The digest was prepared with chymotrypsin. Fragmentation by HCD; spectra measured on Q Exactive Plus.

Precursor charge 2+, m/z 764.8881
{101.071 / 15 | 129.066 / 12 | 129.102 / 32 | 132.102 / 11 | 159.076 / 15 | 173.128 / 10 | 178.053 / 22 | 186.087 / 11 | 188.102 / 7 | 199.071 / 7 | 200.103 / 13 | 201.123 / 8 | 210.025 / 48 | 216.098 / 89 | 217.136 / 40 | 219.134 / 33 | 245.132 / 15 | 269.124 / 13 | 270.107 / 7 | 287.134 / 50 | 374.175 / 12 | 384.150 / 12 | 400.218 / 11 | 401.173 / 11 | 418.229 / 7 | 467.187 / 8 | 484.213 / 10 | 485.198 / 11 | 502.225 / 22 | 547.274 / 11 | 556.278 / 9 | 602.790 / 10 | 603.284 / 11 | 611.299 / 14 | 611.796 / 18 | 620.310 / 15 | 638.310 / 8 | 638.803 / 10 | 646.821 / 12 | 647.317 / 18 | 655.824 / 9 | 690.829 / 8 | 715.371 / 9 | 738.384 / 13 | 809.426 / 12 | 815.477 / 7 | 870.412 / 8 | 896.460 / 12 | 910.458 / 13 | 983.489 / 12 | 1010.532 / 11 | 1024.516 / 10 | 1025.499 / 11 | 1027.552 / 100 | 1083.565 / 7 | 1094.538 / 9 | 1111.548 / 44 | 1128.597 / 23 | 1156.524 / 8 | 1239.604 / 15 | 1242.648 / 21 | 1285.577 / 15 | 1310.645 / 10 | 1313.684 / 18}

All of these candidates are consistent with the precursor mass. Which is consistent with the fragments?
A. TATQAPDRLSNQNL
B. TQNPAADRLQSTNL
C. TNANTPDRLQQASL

C fits best.

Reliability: 0.99
Peak labels: 132.102 is y1, 219.134 is y2, 418.229 is y4, 815.477 is y7, 1027.552 is y9, 1128.597 is y10, 1242.648 is y11, 1313.684 is y12, 216.098 is b2, 287.134 is b3, 401.173 is b4, 502.225 is b5, 870.412 is b8, 983.489 is b9, 1111.548 is b10, 556.278 is b10^2+, 1239.604 is b11, 620.310 is b11^2+, 1310.645 is b12, 655.824 is b12^2+, 201.123 is y2-H2O, 400.218 is y4-H2O, 1010.532 is y9-NH3, 199.071 is b2-NH3, 269.124 is b3-H2O, 270.107 is b3-NH3, 384.150 is b4-NH3, 484.213 is b5-H2O, 485.198 is b5-NH3, 547.274 is b10-H2O^2+, 611.299 is b11-H2O^2+, 611.796 is b11-NH3^2+, 646.821 is b12-H2O^2+, 647.317 is b12-NH3^2+, 690.829 is b13-NH3^2+, 188.102 is a2, 159.076 is int. AS, 186.087 is int. NA, 200.103 is int. QA, 738.384 is int. PDRLQQ, 101.071 is imm(Q)